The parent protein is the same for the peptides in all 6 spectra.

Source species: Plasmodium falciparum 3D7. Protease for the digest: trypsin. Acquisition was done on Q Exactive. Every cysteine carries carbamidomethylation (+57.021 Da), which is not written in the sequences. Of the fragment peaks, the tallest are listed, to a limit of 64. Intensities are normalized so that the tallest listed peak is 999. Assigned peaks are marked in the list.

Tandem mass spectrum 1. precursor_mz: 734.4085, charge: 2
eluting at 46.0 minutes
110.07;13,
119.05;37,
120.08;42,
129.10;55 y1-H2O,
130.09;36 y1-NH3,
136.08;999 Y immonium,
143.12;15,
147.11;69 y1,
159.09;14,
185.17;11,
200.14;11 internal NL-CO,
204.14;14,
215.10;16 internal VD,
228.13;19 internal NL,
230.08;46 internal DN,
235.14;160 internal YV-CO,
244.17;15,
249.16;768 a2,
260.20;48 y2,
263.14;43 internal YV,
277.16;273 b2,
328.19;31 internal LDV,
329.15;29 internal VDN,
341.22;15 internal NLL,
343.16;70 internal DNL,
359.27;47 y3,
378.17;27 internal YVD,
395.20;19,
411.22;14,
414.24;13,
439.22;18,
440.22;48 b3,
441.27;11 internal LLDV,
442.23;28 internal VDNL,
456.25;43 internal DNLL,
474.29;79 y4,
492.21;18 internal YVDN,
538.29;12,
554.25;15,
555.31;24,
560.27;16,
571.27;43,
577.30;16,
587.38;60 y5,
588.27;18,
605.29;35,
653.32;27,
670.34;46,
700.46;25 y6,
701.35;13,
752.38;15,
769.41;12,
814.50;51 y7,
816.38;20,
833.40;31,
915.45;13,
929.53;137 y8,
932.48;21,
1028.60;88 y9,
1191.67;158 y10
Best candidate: YIYVDNLLDVIK, 99%

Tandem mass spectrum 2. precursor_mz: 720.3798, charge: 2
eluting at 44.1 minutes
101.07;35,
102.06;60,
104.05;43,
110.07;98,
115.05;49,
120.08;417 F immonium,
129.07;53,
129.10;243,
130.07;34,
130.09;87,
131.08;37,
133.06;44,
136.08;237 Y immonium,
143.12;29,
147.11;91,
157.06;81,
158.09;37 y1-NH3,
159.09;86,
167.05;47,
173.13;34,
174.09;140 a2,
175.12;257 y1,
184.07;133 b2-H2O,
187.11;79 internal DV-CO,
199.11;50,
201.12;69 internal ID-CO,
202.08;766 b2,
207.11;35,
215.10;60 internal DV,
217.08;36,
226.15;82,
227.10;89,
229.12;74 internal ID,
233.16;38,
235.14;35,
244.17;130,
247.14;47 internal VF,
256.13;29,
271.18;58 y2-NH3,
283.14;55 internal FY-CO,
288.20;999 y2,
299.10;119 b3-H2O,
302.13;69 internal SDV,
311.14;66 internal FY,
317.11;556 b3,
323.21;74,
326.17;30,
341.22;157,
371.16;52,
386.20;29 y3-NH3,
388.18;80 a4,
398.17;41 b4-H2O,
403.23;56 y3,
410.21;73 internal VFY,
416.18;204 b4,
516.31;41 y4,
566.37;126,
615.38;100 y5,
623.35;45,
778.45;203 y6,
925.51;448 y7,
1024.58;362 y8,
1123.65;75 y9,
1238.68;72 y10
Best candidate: NSDVVFYVIDIR, 99%

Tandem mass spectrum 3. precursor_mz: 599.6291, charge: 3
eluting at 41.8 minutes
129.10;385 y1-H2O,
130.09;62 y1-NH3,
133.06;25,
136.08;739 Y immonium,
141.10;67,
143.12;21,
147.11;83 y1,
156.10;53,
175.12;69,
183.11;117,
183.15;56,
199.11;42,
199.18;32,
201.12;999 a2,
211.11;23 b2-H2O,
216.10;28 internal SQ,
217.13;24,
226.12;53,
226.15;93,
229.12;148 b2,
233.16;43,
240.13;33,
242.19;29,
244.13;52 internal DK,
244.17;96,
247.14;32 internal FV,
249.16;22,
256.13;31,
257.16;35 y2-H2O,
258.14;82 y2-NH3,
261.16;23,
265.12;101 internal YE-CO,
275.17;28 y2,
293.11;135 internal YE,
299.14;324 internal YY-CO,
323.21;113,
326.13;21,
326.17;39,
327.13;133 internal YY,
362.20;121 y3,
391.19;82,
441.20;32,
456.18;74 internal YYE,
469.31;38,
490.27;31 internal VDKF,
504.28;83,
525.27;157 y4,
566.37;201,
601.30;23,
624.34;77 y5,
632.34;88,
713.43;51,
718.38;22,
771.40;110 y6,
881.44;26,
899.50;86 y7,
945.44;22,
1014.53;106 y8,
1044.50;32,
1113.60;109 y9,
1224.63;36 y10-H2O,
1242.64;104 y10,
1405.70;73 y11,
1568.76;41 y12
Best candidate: DLYYEVDKFVYSQK, 99%

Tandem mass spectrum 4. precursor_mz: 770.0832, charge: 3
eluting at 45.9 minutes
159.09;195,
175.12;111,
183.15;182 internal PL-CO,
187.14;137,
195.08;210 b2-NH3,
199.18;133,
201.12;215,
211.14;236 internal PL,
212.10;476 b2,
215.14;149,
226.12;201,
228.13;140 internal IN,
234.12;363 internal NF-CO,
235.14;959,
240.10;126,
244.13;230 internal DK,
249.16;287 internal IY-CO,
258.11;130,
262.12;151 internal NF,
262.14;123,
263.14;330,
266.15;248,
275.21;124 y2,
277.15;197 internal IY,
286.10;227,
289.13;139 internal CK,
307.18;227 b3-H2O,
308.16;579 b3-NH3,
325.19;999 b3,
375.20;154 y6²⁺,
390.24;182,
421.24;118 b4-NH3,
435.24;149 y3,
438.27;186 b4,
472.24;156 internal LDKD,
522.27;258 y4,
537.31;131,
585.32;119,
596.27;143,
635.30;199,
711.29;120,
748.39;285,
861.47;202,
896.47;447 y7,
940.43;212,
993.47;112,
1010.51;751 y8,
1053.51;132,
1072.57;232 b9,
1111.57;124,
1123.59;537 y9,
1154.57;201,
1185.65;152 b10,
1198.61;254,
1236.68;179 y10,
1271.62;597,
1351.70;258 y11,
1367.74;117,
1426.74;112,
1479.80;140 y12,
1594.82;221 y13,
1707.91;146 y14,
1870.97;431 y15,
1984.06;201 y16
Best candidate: NPLIYLDKDIINFINSCKK, 99%
Further peaks fit a co-eluting peptide: YVLDCTKPVKDTILDISGLEQFFKDK/4 at m/z 768.90, with y2 262.14, b2 263.14, y3 390.24, y4 537.31, y9 1111.57, y10 1198.61

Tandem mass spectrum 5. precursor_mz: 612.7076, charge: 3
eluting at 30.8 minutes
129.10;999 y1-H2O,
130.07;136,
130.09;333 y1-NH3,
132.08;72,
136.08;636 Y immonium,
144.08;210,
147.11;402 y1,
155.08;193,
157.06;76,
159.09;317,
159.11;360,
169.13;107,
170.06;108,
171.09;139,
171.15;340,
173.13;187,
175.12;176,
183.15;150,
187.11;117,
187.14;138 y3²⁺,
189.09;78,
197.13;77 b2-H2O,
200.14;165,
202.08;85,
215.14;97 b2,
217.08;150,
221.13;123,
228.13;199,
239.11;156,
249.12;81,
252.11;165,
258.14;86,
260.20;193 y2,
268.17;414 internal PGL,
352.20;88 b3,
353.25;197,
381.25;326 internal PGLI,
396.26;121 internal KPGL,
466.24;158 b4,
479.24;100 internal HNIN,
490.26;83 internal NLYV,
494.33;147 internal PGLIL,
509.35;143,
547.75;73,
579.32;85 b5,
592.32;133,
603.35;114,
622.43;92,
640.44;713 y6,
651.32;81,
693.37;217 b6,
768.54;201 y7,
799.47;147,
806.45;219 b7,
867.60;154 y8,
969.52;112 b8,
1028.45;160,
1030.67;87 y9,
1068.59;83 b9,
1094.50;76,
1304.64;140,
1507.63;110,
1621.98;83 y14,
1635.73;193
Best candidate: LTHNINLYVKPGLILK, 99%

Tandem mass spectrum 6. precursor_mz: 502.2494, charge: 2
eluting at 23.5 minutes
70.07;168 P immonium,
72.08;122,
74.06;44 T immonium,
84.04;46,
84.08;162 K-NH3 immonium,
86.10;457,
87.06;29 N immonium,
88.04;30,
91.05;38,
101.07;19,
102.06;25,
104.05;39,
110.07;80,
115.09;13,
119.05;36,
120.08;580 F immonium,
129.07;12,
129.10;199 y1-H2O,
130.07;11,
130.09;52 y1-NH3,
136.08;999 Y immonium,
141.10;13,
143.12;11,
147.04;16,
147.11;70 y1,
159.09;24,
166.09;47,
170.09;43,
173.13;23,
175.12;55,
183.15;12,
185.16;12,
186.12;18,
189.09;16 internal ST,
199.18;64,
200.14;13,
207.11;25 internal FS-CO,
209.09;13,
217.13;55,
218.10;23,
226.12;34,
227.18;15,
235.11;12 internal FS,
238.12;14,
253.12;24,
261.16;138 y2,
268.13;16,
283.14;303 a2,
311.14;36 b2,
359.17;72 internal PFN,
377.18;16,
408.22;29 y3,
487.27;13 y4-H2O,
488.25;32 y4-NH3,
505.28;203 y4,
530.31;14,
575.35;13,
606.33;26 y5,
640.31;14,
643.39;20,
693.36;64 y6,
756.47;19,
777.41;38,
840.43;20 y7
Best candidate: YFSTPFNK, 99%

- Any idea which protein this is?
  Nucleolar preribosomal GTPase, putative (PF3D7_0528800, Q8I3H9).

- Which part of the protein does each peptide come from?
  YIYVDNLLDVIK (173-184), NSDVVFYVIDIR (185-196), NPLIYLDKDIINFINSCKK (197-215), LTHNINLYVKPGLILK (347-362), YFSTPFNK (498-505), DLYYEVDKFVYSQK (506-519).

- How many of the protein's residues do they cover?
  Sequence coverage is 15% (81 of 537 residues).